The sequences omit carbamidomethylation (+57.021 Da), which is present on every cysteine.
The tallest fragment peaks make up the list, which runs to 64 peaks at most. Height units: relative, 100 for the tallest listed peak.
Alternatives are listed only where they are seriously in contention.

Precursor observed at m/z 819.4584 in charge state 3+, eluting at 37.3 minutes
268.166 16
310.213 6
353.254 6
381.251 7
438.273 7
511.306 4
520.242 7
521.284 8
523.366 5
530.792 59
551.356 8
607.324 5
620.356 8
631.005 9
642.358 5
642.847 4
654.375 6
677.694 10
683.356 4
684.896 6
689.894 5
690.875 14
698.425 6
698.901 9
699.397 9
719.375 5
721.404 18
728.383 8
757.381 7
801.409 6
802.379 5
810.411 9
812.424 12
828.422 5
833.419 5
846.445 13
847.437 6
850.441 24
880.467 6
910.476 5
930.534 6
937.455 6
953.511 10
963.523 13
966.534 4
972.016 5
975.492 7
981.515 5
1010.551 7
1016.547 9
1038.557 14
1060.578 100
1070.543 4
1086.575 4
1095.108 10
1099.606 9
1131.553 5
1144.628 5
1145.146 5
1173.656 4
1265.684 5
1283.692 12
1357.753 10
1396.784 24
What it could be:
#1 APVLGIFGTKDPSIPLETVQAFR (99%)
PTMs: none; Formula: C114H182N28O32; Calculated monoisotopic mass: 2455.3475 Da; Cleavages seen: 14 of 22; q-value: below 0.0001; From protein: Dienelactone hydrolase family protein (MXAN_7109, Q1CWK1); Observed mass: 2455.353 Da
Fragment ions: 1060.578 y9, 530.792 y9^2, 1396.784 b14, 850.441 y7, 721.404 y6, 268.166 b3, 1038.557 y19^2, 963.523 y8, 1283.692 b13, 1095.108 y20^2, 953.511 y17^2, 1357.753 y12, 1099.606 b11, 699.397 b14^2 M+1, 698.901 b14^2, 551.356 b6, 521.284 y4, 728.383 y13-NH3^2, 620.356 y5, 438.273 b5, 381.251 b4, 310.213 internal-PVL, 353.254 a4, 698.425 b7, 642.358 b13^2, 1144.628 y21^2, 833.419 y7-NH3, 1265.684 b13-H2O, 689.894 b14-H2O^2, 1173.656 y10, 1086.575 y20-NH3^2

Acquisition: Species: Myxococcus xanthus DK 1622. Cells grown exponentially in 1% CTT broth; whole-cell SLS lysis, trypsin digest and DIA, or biotin labelling, streptavidin pull-down and on-bead digest with DDA; nanoLC C18, Orbitrap Exploris 480, HCD. Recorded for this sample: strain: DK1622 background; material: cells. The digesting enzyme was trypsin. The spectra come from Orbitrap Exploris 480, and fragmentation was by HCD.